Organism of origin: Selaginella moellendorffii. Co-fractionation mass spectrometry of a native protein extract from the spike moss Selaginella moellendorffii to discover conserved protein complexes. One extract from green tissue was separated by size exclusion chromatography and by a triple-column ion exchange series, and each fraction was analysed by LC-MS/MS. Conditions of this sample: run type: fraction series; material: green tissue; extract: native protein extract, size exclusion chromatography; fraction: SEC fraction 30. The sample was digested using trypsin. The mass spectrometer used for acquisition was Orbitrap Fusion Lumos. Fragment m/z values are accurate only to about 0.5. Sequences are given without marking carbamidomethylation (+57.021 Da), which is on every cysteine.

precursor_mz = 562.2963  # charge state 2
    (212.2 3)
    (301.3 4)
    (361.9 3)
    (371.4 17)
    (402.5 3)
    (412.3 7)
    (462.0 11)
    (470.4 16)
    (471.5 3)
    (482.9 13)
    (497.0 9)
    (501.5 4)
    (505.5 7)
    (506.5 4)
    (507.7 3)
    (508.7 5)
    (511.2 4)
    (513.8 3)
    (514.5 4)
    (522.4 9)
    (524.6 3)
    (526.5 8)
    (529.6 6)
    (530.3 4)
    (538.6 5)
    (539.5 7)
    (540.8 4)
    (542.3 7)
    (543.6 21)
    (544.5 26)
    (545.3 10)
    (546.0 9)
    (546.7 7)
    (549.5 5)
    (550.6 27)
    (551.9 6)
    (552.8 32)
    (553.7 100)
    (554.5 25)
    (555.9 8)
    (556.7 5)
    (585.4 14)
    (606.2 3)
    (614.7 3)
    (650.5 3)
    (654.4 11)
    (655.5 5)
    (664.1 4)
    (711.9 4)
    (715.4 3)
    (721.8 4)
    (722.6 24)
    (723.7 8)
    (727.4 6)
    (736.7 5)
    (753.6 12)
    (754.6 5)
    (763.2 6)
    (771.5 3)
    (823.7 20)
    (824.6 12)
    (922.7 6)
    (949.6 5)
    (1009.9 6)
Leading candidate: NSVTHDVPVR
ID confidence: near certain
Formula: C47H78N16O16; Calculated mass: 1122.5782 Da; Mass error: -0.1 ppm; Share of listed intensity explained: 46%; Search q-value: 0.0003; Measured neutral mass: 1122.578 Da
Fragment matches: 371.4 y3 | 470.4 y4 | 585.4 y5 | 722.6 y6 | 823.7 y7 | 922.7 y8 | 462.0 y8^2 | 301.3 b3 | 539.5 b5 | 654.4 b6 | 753.6 b7 | 949.6 b9 | 522.4 b5-NH3 | 553.7 precursor-H2O^2 | 471.5 y4 isotope | 655.5 b6 isotope | 723.7 y6 isotope | 754.6 b7 isotope | 824.6 y7 isotope